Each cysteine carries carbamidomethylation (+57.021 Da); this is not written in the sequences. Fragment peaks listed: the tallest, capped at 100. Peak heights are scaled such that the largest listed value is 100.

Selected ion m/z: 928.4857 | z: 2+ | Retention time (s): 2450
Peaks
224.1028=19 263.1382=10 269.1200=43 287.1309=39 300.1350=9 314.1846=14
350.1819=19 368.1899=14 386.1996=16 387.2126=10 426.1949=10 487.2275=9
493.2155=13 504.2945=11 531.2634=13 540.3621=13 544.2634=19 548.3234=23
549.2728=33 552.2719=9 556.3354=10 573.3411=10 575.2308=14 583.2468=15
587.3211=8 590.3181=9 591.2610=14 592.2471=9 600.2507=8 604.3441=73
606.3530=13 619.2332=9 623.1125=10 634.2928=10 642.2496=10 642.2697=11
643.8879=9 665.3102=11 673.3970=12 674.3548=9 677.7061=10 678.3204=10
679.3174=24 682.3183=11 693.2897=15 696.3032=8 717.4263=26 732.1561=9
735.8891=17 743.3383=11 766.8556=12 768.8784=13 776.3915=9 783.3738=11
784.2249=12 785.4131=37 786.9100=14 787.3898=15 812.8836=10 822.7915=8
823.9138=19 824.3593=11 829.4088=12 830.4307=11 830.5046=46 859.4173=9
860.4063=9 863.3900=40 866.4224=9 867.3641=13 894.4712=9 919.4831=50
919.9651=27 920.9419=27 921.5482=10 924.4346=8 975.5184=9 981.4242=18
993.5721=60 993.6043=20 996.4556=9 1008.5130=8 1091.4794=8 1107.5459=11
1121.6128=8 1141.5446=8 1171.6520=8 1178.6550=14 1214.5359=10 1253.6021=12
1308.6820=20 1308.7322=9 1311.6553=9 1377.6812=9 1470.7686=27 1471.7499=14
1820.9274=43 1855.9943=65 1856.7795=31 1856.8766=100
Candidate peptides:
1. ANTVYEGQYLLGTSIAR (99%)
Chemical formula: C82H130N22O27
Protein's organism: Caulobacter vibrioides
Observed mass: 1854.957 Da
Residues whose order the peaks leave open: A1-T3, G12-R17
Ion assignments:
y6	604.3441
y9	993.5721
prec-H2O 2+	919.4831
y8	830.5046
b3-H2O	269.1200
b8	863.3900
b3	287.1309
y14 2+	785.4131
b5	549.2728
y13	1470.7686
prec-NH3 2+	919.9651
y7	717.4263
y13 2+	735.8891
b4	386.1996
y11	1178.6550
b4-H2O	368.1899
b5-H2O	531.2634
b6	678.3204
y10	1121.6128
y6-NH3	587.3211

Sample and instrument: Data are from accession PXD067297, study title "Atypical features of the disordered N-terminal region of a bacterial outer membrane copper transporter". The sample under study is from Caulobacter vibrioides NA1000. Experimental condition: strain: NA1000; medium: PYE. Digest: trypsin. The instrument used was timsTOF Pro.